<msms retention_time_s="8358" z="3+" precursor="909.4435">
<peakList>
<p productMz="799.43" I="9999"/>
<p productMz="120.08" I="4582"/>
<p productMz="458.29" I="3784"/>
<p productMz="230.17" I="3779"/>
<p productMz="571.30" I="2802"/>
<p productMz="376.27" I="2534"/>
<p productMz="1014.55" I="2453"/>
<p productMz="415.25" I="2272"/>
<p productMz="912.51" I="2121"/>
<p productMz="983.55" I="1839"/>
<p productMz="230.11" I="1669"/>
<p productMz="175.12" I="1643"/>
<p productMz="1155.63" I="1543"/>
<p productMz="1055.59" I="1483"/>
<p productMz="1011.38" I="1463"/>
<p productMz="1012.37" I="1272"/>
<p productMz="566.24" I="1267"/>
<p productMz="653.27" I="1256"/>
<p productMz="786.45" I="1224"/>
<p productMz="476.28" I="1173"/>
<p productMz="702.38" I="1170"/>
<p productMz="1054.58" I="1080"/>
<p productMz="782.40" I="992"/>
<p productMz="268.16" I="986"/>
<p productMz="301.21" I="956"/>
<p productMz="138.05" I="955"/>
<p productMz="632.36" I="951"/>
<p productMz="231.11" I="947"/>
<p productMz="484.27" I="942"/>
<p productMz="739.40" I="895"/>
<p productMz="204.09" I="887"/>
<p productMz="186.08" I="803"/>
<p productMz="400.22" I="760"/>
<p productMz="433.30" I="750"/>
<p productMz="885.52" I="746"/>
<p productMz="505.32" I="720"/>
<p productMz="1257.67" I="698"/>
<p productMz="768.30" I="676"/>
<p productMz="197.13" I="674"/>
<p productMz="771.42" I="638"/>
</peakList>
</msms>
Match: (+229.16)-ANC(+47.98)SDNEFTQALTAAIPPESLTR (strong)
Monoisotopic mass: 2725.3068 Da | Bonds covered: 14 of 22 | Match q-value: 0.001
Fragment assignments: 120.08 is immonium F; 175.12 is y1; 230.11 is TQ internal; 230.17 is whole tag; 301.21 is b1; 400.22 is y7(2+); 415.25 is b2; 476.28 is y4; 566.24 is b3; 653.27 is b4; 702.38 is y6; 768.30 is b5; 782.40 is y7-NH3; 799.43 is y7; 912.51 is y8; 983.55 is y9; 1011.38 is b7; 1054.58 is y10; 1155.63 is y11

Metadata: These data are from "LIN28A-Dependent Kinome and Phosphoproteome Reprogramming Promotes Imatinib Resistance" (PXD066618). The sample was taken from Homo sapiens. Sample details: material: cells; medium: IMDM with GlutaMAX and 10% fetal bovine serum; extract: pSer/pThr phosphopeptides (Ti4+-IMAC). The peptides come from proteins digested with trypsin. Fragmentation was carried out by HCD, with Q Exactive Plus as the instrument.